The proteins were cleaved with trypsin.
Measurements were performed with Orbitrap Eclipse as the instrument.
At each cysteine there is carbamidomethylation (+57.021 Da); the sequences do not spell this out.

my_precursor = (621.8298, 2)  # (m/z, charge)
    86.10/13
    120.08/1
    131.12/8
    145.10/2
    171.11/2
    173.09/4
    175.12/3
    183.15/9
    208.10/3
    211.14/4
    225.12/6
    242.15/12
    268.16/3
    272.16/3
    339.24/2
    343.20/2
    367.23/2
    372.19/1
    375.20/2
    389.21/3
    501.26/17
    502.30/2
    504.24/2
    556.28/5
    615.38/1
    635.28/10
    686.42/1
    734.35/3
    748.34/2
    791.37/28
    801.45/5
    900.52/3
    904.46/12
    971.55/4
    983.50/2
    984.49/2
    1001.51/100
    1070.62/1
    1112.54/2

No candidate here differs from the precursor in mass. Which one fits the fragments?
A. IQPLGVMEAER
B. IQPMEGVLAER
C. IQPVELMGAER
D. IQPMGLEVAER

A
Matched b and y ions by option: 10 for A, 6 for B, 6 for C and 6 for D.

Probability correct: 0.99
Identified fragments: 86.10 -> immonium L/I; 171.11 -> int LG; 175.12 -> y1; 183.15 -> int PL-CO; 211.14 -> int PL; 225.12 -> b2-NH3; 242.15 -> b2; 268.16 -> int PLG; 367.23 -> int PLGV; 375.20 -> y3; 501.26 -> y9++; 504.24 -> y4; 556.28 -> y10-H2O++; 635.28 -> y5; 734.35 -> y6; 791.37 -> y7; 904.46 -> y8; 983.50 -> y9-H2O; 984.49 -> y9-NH3; 1001.51 -> y9; 1112.54 -> y10-NH3